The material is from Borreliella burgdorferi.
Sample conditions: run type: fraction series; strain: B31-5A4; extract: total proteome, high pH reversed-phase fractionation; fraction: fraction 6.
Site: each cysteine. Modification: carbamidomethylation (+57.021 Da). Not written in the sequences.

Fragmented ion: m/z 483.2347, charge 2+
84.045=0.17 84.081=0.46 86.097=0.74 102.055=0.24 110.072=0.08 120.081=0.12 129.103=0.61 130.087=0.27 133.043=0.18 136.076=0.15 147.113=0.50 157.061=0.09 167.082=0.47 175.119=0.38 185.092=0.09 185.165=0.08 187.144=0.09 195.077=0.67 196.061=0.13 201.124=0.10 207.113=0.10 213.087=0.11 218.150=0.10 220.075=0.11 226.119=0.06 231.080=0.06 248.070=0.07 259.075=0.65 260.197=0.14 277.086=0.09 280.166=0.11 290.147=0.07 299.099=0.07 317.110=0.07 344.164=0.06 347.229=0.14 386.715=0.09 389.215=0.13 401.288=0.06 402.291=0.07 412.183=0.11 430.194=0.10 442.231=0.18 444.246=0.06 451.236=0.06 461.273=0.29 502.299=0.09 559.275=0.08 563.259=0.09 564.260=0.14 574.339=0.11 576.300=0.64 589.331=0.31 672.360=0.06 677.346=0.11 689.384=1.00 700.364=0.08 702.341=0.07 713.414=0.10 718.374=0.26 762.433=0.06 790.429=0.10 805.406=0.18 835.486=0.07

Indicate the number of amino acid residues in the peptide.
It contains 8 residues.

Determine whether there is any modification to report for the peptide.
The answer is yes: oxidation on M2.

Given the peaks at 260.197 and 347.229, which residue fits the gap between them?
For a gap of 87.032, the match is serine (S), with residue mass 87.032.

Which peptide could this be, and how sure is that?
EM[Oxidation]LDNSLK
Probability correct: 99%
Could also be: none

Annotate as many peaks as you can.
* 147.113 = y(1)
* 260.197 = y(2)
* 347.229 = y(3)
* 461.273 = y(4)
* 576.300 = y(5)
* 689.384 = y(6)
* 277.086 = b(2)
* 129.103 = y(1)-H2O
* 130.087 = y(1)-NH3
* 444.246 = y(4)-NH3
* 559.275 = y(5)-NH3
* 672.360 = y(6)-NH3
* 213.087 = b(2)-CH4SO
* 259.075 = b(2)-H2O
* 102.055 = a(1)
* 451.236 = p-CH4SO²⁺
* 299.099 = internal-DNS-H2O
* 317.110 = internal-DNS
* 430.194 = internal-LDNS
* 84.045 = E-H2O immonium
* 84.081 = K-NH3 immonium
* 86.097 = L/I immonium

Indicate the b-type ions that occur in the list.
b2.

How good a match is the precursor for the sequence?
m/z (calc) = 483.2341; error = +1.3 ppm.